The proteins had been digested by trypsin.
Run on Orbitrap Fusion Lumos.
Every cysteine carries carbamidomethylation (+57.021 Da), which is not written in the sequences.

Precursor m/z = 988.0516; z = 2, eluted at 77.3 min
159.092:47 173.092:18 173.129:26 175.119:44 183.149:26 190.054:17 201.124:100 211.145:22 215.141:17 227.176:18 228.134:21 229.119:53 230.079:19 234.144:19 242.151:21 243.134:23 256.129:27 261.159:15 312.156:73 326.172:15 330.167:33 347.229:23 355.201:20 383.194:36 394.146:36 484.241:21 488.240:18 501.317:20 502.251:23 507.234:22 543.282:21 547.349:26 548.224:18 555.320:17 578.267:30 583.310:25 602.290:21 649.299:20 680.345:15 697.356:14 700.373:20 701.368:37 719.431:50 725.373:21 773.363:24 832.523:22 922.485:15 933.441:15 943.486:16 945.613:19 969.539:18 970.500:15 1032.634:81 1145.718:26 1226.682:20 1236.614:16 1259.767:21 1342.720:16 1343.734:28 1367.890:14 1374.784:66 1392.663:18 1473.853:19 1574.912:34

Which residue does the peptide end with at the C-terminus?
It is lysine (K).

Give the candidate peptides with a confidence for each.
DITATVDNISLITASILSK
Chance of being right: 0.90

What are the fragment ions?
a2 201.12; y10 1032.63; b3-H2O 312.16; y13 1374.78; b2 229.12; y7 719.43; b4-H2O 383.19; y15 1574.91; b3 330.17; y11 1145.72; y5 547.35; b6-H2O 583.31; y3 347.23; b5 502.25; y8 832.52; NI internal 228.13; y12 1259.77; b5-H2O 484.24; y14 1473.85; DN internal 230.08; y9 945.61; y2 234.14; LI internal 227.18; TA internal 173.09; IT internal 215.14; b9 943.49